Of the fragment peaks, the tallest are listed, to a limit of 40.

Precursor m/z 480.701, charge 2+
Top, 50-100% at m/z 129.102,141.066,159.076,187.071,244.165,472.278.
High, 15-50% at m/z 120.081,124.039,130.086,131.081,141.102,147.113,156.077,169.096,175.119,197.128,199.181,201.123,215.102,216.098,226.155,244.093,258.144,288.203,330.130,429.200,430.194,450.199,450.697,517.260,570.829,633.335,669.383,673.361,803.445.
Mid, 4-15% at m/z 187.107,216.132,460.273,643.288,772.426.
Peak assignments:
a2 159.076
b2 187.071
y1 156.077
y5 643.288
Possible peptides:
- GEMMDLQH	long shot

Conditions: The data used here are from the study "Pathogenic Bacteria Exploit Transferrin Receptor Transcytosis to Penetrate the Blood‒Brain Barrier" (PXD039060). Taxon: Homo sapiens. Sample conditions: strain: HBMEC (human brain microvascular endothelial cells). Digestion was done with trypsin. Acquisition details: instrument Q Exactive HF, fragmentation HCD.